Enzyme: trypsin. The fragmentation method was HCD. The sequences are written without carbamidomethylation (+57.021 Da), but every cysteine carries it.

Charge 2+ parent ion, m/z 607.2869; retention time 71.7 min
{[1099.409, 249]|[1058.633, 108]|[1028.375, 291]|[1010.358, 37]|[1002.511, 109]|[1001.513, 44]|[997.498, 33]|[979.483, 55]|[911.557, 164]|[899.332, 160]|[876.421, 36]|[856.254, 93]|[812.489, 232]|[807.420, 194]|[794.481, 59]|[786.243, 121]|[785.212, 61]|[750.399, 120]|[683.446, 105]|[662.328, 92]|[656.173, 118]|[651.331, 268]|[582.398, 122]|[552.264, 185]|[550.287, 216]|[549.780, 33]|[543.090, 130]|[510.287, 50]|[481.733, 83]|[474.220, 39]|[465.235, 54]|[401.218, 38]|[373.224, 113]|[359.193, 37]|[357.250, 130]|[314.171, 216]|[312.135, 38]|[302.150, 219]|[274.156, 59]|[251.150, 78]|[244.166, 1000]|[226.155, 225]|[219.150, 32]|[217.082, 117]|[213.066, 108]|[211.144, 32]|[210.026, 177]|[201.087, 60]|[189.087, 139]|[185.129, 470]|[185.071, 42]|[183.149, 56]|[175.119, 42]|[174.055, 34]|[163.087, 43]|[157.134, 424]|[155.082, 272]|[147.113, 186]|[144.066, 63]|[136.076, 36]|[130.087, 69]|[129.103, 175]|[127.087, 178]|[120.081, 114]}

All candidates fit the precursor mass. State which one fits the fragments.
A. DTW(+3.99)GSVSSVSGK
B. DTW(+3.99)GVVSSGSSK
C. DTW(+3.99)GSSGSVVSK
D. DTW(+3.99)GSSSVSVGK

It's B: DTW(+3.99)GVVSSGSSK. The b and y ions that match come to 6 for A, 9 for B, 6 for C and 6 for D.

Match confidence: 90%
Marked peaks:
m/z 147.11: y1
m/z 465.24: y5
m/z 552.26: y6
m/z 651.33: y7
m/z 750.40: y8
m/z 807.42: y9
m/z 997.50: y10
m/z 549.78: y11 2+
m/z 217.08: b2
m/z 129.10: y1-H2O
m/z 130.09: y1-NH3
m/z 979.48: y10-H2O
m/z 189.09: a2